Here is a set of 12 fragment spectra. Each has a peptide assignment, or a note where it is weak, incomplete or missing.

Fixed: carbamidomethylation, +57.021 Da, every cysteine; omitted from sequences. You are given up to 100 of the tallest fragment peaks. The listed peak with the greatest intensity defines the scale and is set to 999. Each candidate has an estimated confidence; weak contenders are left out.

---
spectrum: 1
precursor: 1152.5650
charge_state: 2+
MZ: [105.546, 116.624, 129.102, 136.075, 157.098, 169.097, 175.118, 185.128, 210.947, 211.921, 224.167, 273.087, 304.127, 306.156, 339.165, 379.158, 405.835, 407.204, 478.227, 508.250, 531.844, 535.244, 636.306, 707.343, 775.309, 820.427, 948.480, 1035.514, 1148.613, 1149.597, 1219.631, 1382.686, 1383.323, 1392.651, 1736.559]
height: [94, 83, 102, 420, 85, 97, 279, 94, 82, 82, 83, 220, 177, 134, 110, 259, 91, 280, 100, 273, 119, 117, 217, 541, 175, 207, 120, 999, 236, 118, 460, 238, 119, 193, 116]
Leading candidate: ASYGVEDAQYAISQLAQTTMR selected as M+1 (0.90)
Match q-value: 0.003
Precursor neutral mass: 2303.115 Da (M+1 peak)
Order taken from the database: A1-G4, E6-Q9
Fragment matches:
136.075 → imm. Y
175.118 → y1
185.128 → AI internal
304.127 → b3-H2O
306.156 → y2
379.158 → b4
407.204 → y3
478.227 → b5
508.250 → y4
636.306 → y5
707.343 → y6
775.309 → b8-H2O
820.427 → y7
948.480 → y8
1035.514 → y9
1148.613 → y10
1219.631 → y11
1382.686 → y12

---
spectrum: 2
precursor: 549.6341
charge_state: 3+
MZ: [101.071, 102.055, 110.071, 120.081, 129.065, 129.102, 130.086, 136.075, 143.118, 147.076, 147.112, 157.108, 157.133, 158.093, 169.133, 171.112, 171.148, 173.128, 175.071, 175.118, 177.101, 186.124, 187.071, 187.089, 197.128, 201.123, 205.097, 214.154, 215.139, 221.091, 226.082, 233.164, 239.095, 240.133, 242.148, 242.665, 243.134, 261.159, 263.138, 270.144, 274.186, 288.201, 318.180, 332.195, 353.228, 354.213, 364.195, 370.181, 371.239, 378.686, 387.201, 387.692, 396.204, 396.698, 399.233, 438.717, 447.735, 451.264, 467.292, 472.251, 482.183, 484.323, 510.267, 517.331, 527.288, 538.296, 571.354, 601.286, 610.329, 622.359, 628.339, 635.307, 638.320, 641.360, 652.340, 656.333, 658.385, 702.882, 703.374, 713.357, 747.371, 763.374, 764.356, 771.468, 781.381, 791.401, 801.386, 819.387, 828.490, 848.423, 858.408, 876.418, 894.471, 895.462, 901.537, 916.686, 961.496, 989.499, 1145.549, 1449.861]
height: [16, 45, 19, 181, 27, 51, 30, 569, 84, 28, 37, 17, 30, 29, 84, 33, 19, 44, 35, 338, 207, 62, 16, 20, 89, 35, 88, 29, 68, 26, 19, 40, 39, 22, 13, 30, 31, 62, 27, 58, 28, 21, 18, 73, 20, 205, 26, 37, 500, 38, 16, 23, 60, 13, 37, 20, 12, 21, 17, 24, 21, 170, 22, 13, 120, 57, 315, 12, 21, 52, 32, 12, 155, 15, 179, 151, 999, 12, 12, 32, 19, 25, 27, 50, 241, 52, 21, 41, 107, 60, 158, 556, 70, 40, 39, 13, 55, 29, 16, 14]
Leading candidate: ELQEQYGVKSLPVR selected as M+1 (0.55) or ELQEQ[Deamidated]YGVKSLPVR (0.05)
A deamidated peptide is hard to tell from a heavier isotope of the unmodified one.
Precursor neutral mass: 1645.880 Da (M+1 peak)
Fragment matches (first sequence):
101.071 → imm. Q
102.055 → a1
136.075 → imm. Y
157.108 → y1-H2O
158.093 → y1-NH3
175.118 → y1
186.124 → y3++
215.139 → a2
242.665 → y4++
243.134 → b2
274.186 → y2
353.228 → y3-H2O
354.213 → y3-NH3
371.239 → y3
467.292 → y4-NH3
484.323 → y4
571.354 → y5
1145.549 → b10-NH3

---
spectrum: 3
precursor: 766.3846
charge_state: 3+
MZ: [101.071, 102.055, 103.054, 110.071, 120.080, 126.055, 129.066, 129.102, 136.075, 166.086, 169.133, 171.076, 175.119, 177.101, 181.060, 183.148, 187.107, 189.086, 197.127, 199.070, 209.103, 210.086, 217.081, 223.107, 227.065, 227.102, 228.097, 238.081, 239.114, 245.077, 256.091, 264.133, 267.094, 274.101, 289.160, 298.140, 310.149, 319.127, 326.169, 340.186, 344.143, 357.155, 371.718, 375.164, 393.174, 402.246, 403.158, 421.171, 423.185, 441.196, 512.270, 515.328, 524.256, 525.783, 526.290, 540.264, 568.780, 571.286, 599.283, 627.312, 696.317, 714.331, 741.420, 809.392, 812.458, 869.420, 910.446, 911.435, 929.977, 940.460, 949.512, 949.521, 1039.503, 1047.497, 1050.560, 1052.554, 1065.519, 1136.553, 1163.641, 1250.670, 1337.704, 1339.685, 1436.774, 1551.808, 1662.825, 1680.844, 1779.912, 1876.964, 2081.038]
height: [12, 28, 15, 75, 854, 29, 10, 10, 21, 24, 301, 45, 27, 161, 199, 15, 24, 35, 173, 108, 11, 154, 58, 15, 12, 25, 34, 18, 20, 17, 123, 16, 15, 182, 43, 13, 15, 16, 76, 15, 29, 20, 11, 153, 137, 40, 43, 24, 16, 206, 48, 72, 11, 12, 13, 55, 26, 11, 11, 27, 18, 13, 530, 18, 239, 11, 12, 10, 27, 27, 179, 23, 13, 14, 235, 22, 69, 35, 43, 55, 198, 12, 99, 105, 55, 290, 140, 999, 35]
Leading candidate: not identified
Precursor neutral mass: 2296.132 Da

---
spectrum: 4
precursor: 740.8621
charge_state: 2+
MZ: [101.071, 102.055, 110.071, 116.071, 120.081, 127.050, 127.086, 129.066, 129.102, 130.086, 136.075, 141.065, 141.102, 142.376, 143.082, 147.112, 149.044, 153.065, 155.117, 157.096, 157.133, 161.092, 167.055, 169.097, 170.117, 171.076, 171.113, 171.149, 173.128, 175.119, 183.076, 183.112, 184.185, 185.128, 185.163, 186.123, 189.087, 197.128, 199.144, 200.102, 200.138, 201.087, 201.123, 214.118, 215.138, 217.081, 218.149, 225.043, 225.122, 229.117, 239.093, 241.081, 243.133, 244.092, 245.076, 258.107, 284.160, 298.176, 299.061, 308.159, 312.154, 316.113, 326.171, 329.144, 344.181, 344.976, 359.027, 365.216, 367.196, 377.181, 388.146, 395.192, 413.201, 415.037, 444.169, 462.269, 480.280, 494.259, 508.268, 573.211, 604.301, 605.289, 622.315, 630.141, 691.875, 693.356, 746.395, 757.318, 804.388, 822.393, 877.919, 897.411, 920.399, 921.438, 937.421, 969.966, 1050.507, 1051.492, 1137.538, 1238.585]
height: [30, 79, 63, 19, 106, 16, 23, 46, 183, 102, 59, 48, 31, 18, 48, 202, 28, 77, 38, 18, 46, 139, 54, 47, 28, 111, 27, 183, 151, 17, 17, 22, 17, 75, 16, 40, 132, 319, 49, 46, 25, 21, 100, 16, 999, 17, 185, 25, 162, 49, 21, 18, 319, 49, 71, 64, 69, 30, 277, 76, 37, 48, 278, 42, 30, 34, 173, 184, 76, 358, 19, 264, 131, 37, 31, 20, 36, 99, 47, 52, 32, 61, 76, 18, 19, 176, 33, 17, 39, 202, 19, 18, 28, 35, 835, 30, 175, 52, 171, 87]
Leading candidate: unidentified
Precursor neutral mass: 1479.710 Da

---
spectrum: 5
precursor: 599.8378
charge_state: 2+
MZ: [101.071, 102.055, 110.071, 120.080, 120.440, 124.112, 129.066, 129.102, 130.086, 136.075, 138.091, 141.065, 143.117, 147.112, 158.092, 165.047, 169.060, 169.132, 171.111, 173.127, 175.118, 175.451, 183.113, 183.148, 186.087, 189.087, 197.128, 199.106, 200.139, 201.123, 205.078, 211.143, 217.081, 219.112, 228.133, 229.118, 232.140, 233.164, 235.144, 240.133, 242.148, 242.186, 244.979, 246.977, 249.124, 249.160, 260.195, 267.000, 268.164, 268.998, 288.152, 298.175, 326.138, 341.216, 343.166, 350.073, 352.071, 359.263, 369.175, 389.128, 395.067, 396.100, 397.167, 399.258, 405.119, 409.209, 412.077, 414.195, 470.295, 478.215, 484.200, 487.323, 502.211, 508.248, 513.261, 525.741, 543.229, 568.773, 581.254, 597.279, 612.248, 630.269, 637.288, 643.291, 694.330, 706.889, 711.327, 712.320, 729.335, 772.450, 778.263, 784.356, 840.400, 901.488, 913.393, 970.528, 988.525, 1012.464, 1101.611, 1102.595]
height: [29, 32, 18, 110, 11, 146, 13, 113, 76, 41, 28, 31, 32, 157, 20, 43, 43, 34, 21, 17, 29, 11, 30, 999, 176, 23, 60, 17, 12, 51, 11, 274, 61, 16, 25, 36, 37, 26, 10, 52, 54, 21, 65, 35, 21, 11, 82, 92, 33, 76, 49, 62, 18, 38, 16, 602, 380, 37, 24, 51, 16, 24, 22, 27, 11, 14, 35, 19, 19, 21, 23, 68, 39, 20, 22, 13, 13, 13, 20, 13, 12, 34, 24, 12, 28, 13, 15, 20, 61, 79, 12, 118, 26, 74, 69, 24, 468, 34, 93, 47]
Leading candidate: PLSEGDIQVLK (0.99)
Precursor error: +0.5 ppm
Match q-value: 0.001
Precursor neutral mass: 1197.661 Da
Order taken from the database: G5-I7
Fragment matches:
101.071 → imm. Q
102.055 → imm. E
129.102 → y1-H2O
130.086 → y1-NH3
147.112 → y1
173.127 → LS-CO internal
183.113 → LS-H2O internal
183.148 → a2
189.087 → SE-CO internal
200.139 → QV-CO internal
201.123 → LS internal
211.143 → b2
217.081 → SE internal
228.133 → QV internal
229.118 → DI internal
242.148 → IQ internal
242.186 → y2-H2O
260.195 → y2
298.175 → b3
341.216 → IQV internal
359.263 → y3
389.128 → SEGD internal
409.209 → b4-H2O
414.195 → GDIQ internal
470.295 → y4-NH3
487.323 → y4
581.254 → b6-H2O
694.330 → b7-H2O
772.450 → y7
840.400 → b8
901.488 → y8
988.525 → y9
1101.611 → y10

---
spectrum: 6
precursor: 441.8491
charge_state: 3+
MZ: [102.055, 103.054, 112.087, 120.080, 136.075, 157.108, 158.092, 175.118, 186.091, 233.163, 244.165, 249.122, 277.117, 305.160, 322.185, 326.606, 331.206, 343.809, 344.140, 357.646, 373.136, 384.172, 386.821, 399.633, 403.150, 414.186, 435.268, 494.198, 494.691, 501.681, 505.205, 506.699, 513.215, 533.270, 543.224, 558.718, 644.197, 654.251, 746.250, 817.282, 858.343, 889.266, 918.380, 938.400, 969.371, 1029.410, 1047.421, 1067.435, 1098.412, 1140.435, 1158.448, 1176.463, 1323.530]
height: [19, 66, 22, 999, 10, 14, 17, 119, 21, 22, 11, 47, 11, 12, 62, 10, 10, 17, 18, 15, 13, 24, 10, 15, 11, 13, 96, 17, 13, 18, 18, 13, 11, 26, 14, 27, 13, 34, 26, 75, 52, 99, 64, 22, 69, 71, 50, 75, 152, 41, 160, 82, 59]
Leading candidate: FEELCGDLFR and a calcium ion in place of two protons (+37.947 Da), position not fixed by the fragments (0.90)
Precursor neutral mass: 1322.525 Da
Fragment matches:
102.055 → imm. E
112.087 → imm. R-NH3
120.080 → imm. F
157.108 → y1-H2O
158.092 → y1-NH3
175.118 → y1
249.122 → a2
277.117 → b2
305.160 → y2-NH3
322.185 → y2
403.150 → y6++
435.268 → y3
889.266 → b7
918.380 → y7
1029.410 → y8-H2O
1047.421 → y8
1158.448 → y9-H2O
1176.463 → y9
1323.530 → precursor

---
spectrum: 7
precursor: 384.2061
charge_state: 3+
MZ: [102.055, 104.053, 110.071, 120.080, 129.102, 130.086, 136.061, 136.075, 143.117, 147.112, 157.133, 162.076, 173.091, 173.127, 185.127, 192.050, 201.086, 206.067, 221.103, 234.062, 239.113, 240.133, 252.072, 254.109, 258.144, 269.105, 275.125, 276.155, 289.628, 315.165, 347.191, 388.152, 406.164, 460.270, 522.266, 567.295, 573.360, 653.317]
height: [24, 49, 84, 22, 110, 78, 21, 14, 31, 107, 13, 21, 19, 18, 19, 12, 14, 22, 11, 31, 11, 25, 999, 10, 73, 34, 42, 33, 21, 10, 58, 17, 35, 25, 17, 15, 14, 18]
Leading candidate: MHHTALLAEK (0.99)
Precursor error: +0.0 ppm
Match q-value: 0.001
Precursor neutral mass: 1149.596 Da
Termini: one end was not made by the enzyme
Order taken from the database: M1-H2
Fragment matches:
102.055 → imm. E
104.053 → imm. M
110.071 → imm. H
129.102 → y1-H2O
130.086 → y1-NH3
147.112 → y1
254.109 → b4++
258.144 → y2-H2O
269.105 → b2
276.155 → y2
289.628 → b5++
347.191 → y3
388.152 → b3-H2O
406.164 → b3
460.270 → y4
573.360 → y5

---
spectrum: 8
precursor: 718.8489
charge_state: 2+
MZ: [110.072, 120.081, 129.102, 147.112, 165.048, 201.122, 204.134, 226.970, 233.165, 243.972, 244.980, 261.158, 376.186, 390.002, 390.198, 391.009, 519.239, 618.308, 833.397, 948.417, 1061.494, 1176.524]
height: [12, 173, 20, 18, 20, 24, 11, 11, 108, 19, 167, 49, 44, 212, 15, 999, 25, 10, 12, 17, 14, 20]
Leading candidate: no reliable match
Precursor neutral mass: 1435.683 Da

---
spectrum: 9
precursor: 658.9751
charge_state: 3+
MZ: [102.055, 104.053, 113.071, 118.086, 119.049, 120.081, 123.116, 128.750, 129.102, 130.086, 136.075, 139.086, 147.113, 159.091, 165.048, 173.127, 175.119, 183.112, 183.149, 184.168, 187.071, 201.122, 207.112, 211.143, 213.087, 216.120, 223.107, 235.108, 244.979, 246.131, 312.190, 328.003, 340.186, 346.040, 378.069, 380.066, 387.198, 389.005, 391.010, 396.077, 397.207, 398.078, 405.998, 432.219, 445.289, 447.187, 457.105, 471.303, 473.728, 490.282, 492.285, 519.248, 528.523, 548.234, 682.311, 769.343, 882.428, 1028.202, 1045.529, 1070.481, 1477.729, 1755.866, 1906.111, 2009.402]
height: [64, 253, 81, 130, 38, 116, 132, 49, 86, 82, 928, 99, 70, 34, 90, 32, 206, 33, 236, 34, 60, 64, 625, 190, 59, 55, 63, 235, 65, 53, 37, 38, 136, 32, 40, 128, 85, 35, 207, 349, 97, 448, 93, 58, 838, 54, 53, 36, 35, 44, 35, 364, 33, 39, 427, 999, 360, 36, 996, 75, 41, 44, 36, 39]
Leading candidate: AYETTPLEGMLSYSQQ[Deamidated]R (0.65) or AYETTPLEGMLSYSQ[Deamidated]QR (0.35)
The site of the modification is ambiguous.
Precursor neutral mass: 1973.903 Da
Fragment matches (first sequence):
102.055 → imm. E
104.053 → imm. M
136.075 → imm. Y
173.127 → LS-CO internal
175.119 → y1
183.112 → LS-H2O internal
183.149 → PL-CO internal
187.071 → EG internal
201.122 → LS internal
207.112 → a2
211.143 → PL internal
235.108 → b2
312.190 → TPL internal
340.186 → PLE internal
397.207 → PLEG internal
432.219 → y3
447.187 → b4-H2O
519.248 → y4
548.234 → b5-H2O
682.311 → y5
769.343 → y6
882.428 → y7
1070.481 → y9

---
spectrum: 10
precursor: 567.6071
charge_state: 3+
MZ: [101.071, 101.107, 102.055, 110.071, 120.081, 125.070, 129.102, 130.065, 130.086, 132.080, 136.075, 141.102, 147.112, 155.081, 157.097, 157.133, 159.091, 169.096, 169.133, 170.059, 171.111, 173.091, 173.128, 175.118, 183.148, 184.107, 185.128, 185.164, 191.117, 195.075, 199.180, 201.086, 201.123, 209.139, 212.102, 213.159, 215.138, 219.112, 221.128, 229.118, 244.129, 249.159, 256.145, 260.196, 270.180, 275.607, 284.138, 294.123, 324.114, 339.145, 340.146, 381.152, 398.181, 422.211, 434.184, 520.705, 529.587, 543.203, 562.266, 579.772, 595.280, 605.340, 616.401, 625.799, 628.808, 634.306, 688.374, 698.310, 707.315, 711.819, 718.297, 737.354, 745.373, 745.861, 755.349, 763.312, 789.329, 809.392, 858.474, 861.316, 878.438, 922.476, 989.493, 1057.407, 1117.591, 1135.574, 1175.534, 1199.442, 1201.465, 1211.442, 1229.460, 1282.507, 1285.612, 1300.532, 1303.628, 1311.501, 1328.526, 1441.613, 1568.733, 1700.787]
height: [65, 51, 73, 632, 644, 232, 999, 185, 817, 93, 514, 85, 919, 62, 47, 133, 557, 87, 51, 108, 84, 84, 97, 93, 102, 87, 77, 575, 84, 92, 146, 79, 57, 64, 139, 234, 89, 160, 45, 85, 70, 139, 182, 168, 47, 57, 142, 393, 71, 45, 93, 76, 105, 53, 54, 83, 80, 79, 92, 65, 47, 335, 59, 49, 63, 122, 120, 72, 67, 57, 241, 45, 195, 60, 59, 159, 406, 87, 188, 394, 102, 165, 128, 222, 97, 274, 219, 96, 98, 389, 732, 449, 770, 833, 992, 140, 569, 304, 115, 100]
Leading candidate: NPWPNVDSHSGVLLK, carrying a calcium ion in place of two protons (+37.947 Da) at an undetermined site (0.90)
Precursor neutral mass: 1699.799 Da
Fragment matches:
101.107 → imm. K
110.071 → imm. H
129.102 → y1-H2O
130.086 → y1-NH3
147.112 → y1
157.097 → GV internal
159.091 → imm. W
184.107 → a2
185.164 → VL-CO internal
195.075 → b2-NH3
212.102 → b2
213.159 → VL internal
244.129 → SGV internal
256.145 → PW-CO internal
260.196 → y2
270.180 → GVL internal
284.138 → PW internal
381.152 → b3-NH3
398.181 → b3
529.587 → y14+++
543.203 → b9++
595.280 → y11-NH3++
616.401 → y6
861.316 → b7
1201.465 → a11
1211.442 → b11-H2O
1229.460 → b11
1285.612 → y12-H2O
1300.532 → a12
1303.628 → y12
1311.501 → b12-NH3
1328.526 → b12
1441.613 → b13

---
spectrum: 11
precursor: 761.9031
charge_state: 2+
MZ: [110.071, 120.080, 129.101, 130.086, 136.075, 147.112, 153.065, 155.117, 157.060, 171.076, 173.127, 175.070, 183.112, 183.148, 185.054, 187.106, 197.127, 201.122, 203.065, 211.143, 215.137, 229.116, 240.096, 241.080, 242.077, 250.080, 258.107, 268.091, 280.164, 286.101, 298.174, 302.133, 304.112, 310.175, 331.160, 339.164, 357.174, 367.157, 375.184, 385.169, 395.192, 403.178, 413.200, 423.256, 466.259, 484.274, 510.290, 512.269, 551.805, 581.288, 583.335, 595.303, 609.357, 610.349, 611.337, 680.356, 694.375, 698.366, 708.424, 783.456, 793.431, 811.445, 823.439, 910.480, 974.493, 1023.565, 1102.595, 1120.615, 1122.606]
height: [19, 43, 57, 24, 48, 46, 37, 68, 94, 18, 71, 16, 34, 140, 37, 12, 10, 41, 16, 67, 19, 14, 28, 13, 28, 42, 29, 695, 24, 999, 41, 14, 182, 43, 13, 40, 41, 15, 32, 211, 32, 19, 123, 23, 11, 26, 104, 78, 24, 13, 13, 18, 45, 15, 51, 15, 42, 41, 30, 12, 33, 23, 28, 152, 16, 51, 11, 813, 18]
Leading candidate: DSTVPLSDVISVYK (0.99)
Precursor error: -0.7 ppm
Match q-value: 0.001
Precursor neutral mass: 1521.792 Da
Termini: one end was not made by the enzyme
Order taken from the database: D1-S2, S7-D8, I10-V12
Fragment matches:
129.101 → y1-H2O
130.086 → y1-NH3
136.075 → imm. Y
147.112 → y1
173.127 → TV-CO internal
175.070 → a2
183.112 → TV-H2O internal
183.148 → PL-CO internal
185.054 → b2-H2O
187.106 → SV internal
197.127 → VP internal
201.122 → TV internal
203.065 → b2
211.143 → PL internal
280.164 → TVP-H2O internal
286.101 → b3-H2O
298.174 → TVP internal
302.133 → SDV internal
304.112 → b3
310.175 → y2
375.184 → a4
385.169 → b4-H2O
403.178 → b4
413.200 → PLSD internal
512.269 → PLSDV internal
551.805 → y10-H2O++
595.303 → b6-H2O
609.357 → y5
610.349 → y11++
708.424 → y6
910.480 → y8
1023.565 → y9
1102.595 → y10-H2O
1120.615 → y10

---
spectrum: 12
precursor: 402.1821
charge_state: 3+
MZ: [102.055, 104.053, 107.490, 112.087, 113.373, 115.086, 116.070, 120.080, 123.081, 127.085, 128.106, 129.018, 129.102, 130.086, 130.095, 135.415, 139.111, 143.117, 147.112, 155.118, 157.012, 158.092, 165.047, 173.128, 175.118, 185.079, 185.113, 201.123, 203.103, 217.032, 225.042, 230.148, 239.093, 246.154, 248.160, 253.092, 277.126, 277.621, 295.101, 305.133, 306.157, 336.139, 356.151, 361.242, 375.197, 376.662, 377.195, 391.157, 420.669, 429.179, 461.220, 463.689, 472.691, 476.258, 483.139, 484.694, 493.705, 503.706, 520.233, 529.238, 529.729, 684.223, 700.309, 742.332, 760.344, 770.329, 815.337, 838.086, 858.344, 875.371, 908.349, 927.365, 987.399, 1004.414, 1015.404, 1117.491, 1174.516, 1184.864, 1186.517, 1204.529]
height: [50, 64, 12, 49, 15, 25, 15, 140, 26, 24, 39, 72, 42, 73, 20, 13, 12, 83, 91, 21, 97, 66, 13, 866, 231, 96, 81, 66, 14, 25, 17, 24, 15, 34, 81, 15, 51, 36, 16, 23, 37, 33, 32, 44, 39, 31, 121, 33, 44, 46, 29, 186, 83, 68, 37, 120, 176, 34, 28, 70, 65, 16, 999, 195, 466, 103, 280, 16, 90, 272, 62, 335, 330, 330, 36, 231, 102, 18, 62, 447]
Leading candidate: SLEDFVVAMR with a calcium ion in place of two protons (+37.947 Da) (unlocalised) (0.90)
Precursor neutral mass: 1203.524 Da
Fragment matches:
102.055 → imm. E
104.053 → imm. M
112.087 → imm. R-NH3
120.080 → imm. F
158.092 → y1-NH3
173.128 → a2
175.118 → y1
201.123 → b2
306.157 → y2
377.195 → y3
476.258 → y4
483.139 → b4
493.705 → y8-H2O++
858.344 → y7-NH3
875.371 → y7
1004.414 → y8
1117.491 → y9
1204.529 → precursor

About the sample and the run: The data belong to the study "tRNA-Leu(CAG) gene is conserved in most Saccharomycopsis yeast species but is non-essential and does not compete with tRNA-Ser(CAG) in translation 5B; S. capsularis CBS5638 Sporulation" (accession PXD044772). The sample was sourced from Saccharomycopsis capsularis. The study asks whether the conserved tRNA-Leu(CAG) gene in Saccharomycopsis yeasts causes CUG codons to be read as leucine as well as serine, especially during meiosis and sporulation. This dataset holds label-free proteomics of sporulating Saccharomycopsis capsularis CBS5638 cultures, processed either as column-fractionated peptides or as whole cell lysates. The aim is to detect which amino acid is found at CUG codon sites. Cells from sporulation plates (YM agar, 25°C, 24 days) lysed and digested with LysC/trypsin using the Preomics iST kit, with or without iST column fractionation; C18 nanoLC (60 or 180 min) on Q Exactive, data-dependent top-12 HCD. Digestion was done with trypsin. What were the spectra measured on? Q Exactive. Multiply charged fragments may be listed at their singly charged m/z, since the data were charge-deconvoluted.